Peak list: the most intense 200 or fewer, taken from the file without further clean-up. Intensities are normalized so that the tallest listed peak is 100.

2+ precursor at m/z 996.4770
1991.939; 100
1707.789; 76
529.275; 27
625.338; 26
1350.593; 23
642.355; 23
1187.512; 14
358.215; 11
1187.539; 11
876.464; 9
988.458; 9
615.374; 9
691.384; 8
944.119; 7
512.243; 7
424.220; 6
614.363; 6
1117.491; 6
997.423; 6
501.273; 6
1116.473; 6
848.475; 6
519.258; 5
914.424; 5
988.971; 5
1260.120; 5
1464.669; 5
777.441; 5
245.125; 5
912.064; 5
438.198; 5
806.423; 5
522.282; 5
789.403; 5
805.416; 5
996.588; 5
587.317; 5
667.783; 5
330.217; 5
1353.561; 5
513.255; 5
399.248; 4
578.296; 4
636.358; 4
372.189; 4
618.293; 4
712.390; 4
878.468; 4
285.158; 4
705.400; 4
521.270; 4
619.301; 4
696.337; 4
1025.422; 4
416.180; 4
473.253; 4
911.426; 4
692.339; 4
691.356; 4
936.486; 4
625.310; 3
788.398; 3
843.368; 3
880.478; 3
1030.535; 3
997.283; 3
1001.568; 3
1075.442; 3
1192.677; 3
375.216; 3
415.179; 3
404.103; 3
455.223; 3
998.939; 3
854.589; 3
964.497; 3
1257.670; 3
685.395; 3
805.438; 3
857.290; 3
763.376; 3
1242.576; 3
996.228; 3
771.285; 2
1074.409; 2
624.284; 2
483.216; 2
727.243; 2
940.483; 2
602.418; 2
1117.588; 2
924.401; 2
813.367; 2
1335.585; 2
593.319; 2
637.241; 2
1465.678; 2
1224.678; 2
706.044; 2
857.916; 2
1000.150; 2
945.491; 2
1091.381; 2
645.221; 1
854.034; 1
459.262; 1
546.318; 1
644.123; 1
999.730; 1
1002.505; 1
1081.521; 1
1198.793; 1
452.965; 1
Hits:
- IGNPFLYASDDYNFDLK 99%
Error: +4.1 ppm
Matched intensity: 52%
Species: Flavobacterium johnsoniae
Neutral mass: 1990.939 Da
Explained peaks: b3 at 285.158, y3 at 375.216, internal FLY at 424.220, b5-17 at 512.243, y4 at 522.282, b5 at 529.275, a6 at 614.363, b6-17 at 625.338, b6 at 642.355, b7-17 at 788.398, b7 at 805.416, b7 13C at 806.423, b8 at 876.464, y15(2+) at 911.426, y7 at 914.424, b9-18 at 945.491, y9 at 1116.473, y10 at 1187.512, y11 at 1350.593, y14 at 1707.789, p at 1991.939

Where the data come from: Sample source (organism): Flavobacterium johnsoniae. Experimental condition: medium: CYE medium. The protein sample was treated with trypsin for digestion. Acquisition was done on timsTOF Pro.